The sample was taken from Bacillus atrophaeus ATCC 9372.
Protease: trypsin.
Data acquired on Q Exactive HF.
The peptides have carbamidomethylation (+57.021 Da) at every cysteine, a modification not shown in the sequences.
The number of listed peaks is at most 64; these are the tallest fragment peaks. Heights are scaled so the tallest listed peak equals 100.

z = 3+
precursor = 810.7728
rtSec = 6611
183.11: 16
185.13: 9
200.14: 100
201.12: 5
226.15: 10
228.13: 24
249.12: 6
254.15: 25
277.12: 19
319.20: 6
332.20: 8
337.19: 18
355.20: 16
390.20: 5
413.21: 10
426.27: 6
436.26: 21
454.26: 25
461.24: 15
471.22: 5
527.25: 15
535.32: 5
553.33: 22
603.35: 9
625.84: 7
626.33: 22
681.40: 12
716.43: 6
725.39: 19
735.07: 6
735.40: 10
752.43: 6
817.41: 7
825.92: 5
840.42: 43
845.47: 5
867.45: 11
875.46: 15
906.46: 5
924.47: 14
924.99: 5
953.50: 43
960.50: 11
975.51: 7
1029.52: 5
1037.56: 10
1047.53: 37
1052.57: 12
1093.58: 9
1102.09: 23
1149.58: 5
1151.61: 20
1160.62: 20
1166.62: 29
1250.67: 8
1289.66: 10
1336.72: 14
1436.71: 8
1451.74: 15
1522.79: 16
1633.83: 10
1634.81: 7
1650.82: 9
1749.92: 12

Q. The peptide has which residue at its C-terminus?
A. The residue is lysine (K).

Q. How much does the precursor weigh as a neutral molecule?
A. By the relation M = (m/z − 1.00728) × 3, M is 2429.297 Da.

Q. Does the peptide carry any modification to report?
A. No.

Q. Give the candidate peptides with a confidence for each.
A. NIPGVTVVQADGINVLDVVNHEK
ID confidence: 99%

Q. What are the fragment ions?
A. 413.21 y3+, 527.25 y4+, 626.33 y5+, 725.39 y6+, 840.42 y7+, 953.50 y8+, 1052.57 y9+, 1166.62 y10+, 1336.72 y12+, 1451.74 y13+, 1522.79 y14+, 1650.82 y15+, 825.92 y15++, 1749.92 y16+, 875.46 y16++, 924.99 y17++, 975.51 y18++, 1102.09 y21++, 735.07 y21+++, 228.13 b2+, 681.40 b7+, 1151.61 b12+, 1149.58 y10-NH3+, 1633.83 y15-NH3+, 817.41 y15-NH3++, 1093.58 y21-NH3++, 200.14 a2+, 183.11 VT-H2O internal, 201.12 VT internal, 254.15 PGV internal, 355.20 PGVT internal, 454.26 PGVTV internal, 553.33 PGVTVV internal, 735.40 y21+++ iso1
Probable co-eluting peptide: AIFEISDEINGLATK/2 at m/z 810.93, with 185.13 b2+, 319.20 y3+, 332.20 b3+, 461.24 b4+, 603.35 y6+, 716.43 y7+, 845.47 y8+, 960.50 y9+, 1047.53 y10+, 1160.62 y11+